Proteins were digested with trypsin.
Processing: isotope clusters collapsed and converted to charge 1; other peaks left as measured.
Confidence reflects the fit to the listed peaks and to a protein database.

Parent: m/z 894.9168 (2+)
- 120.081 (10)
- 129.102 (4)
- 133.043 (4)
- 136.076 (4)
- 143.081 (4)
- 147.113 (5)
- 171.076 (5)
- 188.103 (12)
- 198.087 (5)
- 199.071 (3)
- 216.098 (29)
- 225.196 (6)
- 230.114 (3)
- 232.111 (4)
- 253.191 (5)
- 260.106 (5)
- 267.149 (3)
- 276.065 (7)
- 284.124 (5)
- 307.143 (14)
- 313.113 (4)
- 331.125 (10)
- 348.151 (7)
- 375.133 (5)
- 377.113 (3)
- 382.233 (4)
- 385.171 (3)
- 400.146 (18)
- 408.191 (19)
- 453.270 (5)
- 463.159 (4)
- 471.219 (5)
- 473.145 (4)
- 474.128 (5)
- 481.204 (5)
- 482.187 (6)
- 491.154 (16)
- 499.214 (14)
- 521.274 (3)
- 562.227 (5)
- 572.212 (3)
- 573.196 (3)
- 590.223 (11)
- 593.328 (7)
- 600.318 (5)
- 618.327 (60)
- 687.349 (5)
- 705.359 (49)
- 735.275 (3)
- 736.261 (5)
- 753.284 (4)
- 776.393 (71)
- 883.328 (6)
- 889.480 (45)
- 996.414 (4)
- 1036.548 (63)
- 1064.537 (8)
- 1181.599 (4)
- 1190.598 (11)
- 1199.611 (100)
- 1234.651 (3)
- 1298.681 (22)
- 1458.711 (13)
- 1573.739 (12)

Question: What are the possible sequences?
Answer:
1. NTDC[Carbamidomethyl]VYFLASPLTC[Carbamidomethyl]K | 99%

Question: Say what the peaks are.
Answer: 120.08 (imm. F); 129.10 (y1-18); 133.04 (imm. C(cam)); 136.08 (imm. Y); 147.11 (y1); 188.10 (a2); 198.09 (b2-18); 199.07 (b2-17); 216.10 (b2); 232.11 (internal C[Carbamidomethyl]V-28); 260.11 (internal C[Carbamidomethyl]V); 276.07 (internal DC[Carbamidomethyl]); 307.14 (y2); 313.11 (b3-18); 331.13 (b3); 375.13 (internal DC[Carbamidomethyl]V); 377.11 (internal TDC[Carbamidomethyl]); 408.19 (y3); 463.16 (a4); 473.15 (b4-18); 474.13 (b4-17); 491.15 (b4); 521.27 (y4); 562.23 (a5); 572.21 (b5-18); 573.20 (b5-17); 590.22 (b5); 618.33 (y5); 687.35 (y6-18); 705.36 (y6); 735.28 (b6-18); 736.26 (b6-17); 753.28 (b6); 776.39 (y7); 883.33 (b7-17); 889.48 (y8); 996.41 (b8-17); 1036.55 (y9); 1181.60 (y10-18); 1199.61 (y10); 1298.68 (y11); 1458.71 (y12); 1573.74 (y13)

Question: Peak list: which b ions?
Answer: b2, b3, b4, b5 and b6.